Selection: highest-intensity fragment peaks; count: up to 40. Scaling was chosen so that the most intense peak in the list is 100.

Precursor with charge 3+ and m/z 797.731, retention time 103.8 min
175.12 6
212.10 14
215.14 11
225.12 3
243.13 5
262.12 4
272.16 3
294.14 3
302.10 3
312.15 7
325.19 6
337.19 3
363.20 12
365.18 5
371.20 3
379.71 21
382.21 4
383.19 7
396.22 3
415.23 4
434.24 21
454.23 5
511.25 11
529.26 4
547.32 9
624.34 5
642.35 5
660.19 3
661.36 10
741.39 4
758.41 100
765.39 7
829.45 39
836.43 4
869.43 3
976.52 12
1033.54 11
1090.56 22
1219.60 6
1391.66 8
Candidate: ELSAAGLSTGIGDEGGFAPNIASTR, firm
Molecular formula: C101H163N29O38
Cleavages seen: 15 of 24
Protein's organism: Ruegeria pomeroyi
Observed mass: 2390.171 Da
Order taken from the database: E1-L2, S3-G6, S8-I11, G12-D13, S23-T24
Explained peaks: y7 = 758.41, y8 = 829.45, y11 = 1090.56, y4 = 434.24, y7++ = 379.71, int(PN) = 212.10, y9 = 976.52, y3 = 363.20, b6-H2O = 511.25, y10 = 1033.54, a2 = 215.14, y6 = 661.36, y5 = 547.32, y14 = 1391.66, b4-H2O = 383.19, b3-H2O = 312.15, y1 = 175.12, int(PNI) = 325.19, y12 = 1219.60, b2 = 243.13, b7-H2O = 624.34, b5-H2O = 454.23, b7 = 642.35, y8++ = 415.23, y7-NH3 = 741.39, b6 = 529.26, int(GGF) = 262.12, int(APNI) = 396.22, int(GDE) = 302.10, y7-NH3++ = 371.20, b10-H2O = 869.43, b2-H2O = 225.12, int(LSA) = 272.16

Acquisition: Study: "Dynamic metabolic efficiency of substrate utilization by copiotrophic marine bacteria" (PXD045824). Species in the dataset: Alteromonas macleodii and Ruegeria pomeroyi DSS-3. Sample conditions: strain: DSS-3; material: cells; medium: acetate. Enzymatic digestion was performed using trypsin. The instrument in this experiment was Orbitrap Fusion.